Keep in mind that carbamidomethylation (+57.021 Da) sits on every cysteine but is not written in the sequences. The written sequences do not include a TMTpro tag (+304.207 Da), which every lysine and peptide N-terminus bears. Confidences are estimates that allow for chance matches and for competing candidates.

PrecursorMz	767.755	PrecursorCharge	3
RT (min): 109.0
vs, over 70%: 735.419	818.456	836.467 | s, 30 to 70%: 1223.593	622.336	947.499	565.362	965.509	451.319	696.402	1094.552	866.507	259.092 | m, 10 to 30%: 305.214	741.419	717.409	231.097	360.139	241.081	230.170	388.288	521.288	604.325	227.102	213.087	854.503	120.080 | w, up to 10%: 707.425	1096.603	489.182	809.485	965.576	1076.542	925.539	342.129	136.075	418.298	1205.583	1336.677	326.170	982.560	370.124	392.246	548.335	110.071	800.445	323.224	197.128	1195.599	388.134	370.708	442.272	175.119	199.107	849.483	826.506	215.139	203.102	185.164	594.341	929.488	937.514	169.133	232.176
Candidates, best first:
  SETITEEELVGLMNK [confident]
Chemical formula: C87[13C]14H171N19[15N]4O34S | Bond coverage: 14 of 14 | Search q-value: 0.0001 | Precursor neutral mass: 2300.243 Da | Order not shown by the fragments: none
Assigned peaks: 451.319 y(1); 565.362 y(2); 696.402 y(3); 809.485 y(4); 866.507 y(5); 965.576 y(6); 392.246 b(1); 521.288 b(2); 622.336 b(3); 735.419 b(4); 836.467 b(5); 965.509 b(6); 1094.552 b(7); 1223.593 b(8); 1336.677 b(9); 548.335 y(2)-NH3; 849.483 y(5)-NH3; 604.325 b(3)-H2O; 717.409 b(4)-H2O; 818.456 b(5)-H2O; 947.499 b(6)-H2O; 1076.542 b(7)-H2O; 1205.583 b(8)-H2O; 594.341 a(3); 707.425 a(4); 937.514 a(6); 1195.599 a(8); 197.128 int. TI-H2O; 203.102 int. ET-CO; 213.087 int. ET-H2O; 215.139 int. TI; 231.097 int. ET; 241.081 int. EE-H2O; 259.092 int. EE; 342.129 int. TEE-H2O; 360.139 int. TEE; 370.124 int. EEE-H2O; 388.134 int. EEE; 489.182 int. TEEE; 305.214 tag ion

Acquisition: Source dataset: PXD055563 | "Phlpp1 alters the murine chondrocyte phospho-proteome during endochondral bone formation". Sample from Mus musculus. Sample conditions: material: chondrocytes; extract: total protein (unenriched); fraction: 10. Digestion: trypsin. The mass spectrometer used for acquisition was Orbitrap Fusion Lumos.